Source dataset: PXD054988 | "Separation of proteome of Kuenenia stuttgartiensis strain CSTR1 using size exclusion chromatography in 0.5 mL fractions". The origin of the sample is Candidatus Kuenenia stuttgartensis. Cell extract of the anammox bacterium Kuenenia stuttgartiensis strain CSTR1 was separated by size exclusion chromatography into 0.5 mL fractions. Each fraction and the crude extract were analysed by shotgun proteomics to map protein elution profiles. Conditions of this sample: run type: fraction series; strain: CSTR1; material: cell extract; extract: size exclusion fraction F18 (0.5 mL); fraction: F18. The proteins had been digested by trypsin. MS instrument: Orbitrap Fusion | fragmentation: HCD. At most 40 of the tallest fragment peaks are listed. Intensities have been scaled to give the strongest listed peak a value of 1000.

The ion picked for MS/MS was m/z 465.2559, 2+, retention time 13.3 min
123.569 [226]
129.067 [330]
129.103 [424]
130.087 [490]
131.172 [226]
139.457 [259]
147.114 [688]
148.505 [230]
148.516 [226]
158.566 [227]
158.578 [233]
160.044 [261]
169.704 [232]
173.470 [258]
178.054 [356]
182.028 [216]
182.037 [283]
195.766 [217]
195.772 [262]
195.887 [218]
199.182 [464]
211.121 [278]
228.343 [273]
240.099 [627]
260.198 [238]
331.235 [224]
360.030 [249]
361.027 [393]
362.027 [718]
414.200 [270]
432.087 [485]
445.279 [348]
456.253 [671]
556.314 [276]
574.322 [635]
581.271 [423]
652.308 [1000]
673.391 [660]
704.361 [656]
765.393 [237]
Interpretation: QQVENAIK - 99%
PTMs: none
Monoisotopic mass: 928.4978 Da
Error: -0.6 ppm
Share of listed intensity explained: 48%
Cleavages seen: 6 of 7
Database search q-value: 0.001
Protein: Chaperone protein DnaK (hsp70, Q1Q6N6)
Observed mass: 928.497 Da
Residues the ladder does not order: none
Labelled peaks: y1-H2O = 129.103; y1-NH3 = 130.087; y1 = 147.114; b2-NH3 = 240.099; y2 = 260.198; y3 = 331.235; internal-VENA = 414.200; y4 = 445.279; prec-H2O++ = 456.253; y5-H2O = 556.314; y5 = 574.322; b5-H2O = 581.271; b6-H2O = 652.308; y6 = 673.391; b7-H2O = 765.393